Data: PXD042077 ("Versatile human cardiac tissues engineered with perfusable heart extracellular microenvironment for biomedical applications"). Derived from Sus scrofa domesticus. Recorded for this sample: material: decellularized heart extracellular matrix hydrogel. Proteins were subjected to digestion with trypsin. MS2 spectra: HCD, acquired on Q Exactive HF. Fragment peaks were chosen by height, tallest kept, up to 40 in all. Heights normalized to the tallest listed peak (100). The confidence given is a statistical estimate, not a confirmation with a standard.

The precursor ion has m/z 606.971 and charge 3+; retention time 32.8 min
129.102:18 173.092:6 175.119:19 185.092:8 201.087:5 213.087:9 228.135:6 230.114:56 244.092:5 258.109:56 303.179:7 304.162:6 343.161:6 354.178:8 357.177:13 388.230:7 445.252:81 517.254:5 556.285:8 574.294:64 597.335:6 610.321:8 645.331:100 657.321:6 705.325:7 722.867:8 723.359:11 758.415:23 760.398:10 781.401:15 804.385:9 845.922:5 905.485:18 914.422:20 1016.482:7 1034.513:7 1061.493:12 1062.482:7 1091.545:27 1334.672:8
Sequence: [Carbamidomethyl]-AEVQDKGEFLAEGGGVR
Confidence: 0.85
Alternative assignments: none close
Elemental formula: C77H123N23O28 | Explained intensity: 83% | Cleavages seen: 13 of 16 | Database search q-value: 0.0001 | Neutral mass: 1817.891 Da
What each peak is: 175.119 [y1], 388.230 [y4], 445.252 [y5], 574.294 [y6], 645.331 [y7], 758.415 [y8], 905.485 [y9], 1091.545 [y11], 610.321 [y12++], 1334.672 [y13], 781.401 [y15++], 845.922 [y16++], 258.109 [b2], 357.177 [b3], 914.422 [b8], 1061.493 [b9], 556.285 [y6-H2O], 722.867 [y14-H2O++], 723.359 [y14-NH3++], 230.114 [a2], 173.092 [int AE-CO], 201.087 [int AE], 228.135 [int VQ], 244.092 [int QD], 343.161 [int VQD]